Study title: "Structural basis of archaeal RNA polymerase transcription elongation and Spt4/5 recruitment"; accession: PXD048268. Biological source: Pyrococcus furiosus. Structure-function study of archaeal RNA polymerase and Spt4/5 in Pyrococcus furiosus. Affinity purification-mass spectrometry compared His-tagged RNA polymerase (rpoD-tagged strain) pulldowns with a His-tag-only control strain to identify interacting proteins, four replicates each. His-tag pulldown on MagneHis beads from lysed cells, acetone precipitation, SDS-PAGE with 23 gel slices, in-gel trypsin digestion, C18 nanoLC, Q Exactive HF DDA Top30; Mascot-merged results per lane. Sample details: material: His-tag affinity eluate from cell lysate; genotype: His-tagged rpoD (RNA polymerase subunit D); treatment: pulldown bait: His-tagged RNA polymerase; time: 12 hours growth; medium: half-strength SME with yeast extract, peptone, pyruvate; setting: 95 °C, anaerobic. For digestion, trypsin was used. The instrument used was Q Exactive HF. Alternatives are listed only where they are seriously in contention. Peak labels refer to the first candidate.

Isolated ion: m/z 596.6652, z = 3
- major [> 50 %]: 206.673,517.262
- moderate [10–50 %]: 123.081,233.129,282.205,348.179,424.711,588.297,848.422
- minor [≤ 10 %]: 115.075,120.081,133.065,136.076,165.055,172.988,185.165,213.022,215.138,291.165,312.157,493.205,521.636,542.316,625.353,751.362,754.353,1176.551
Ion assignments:
291.17: y_3
517.26: y_5
588.30: y_6
751.36: y_7
848.42: y_8
424.71: y_8²⁺
542.32: b_5
185.17: a_2
136.08: imm(Y)
Likeliest peptide: LVDTLITLAPYAPEGSK [fairly confident, 90%]
PTMs: none
Elemental formula: C82H134N18O26
Precursor error: +1.2 ppm
Taxon: Pyrococcus furiosus
Precursor neutral mass: 1786.974 Da
Residues whose order the peaks leave open: L1-L5, I6-A9, P13-E14, G15-K17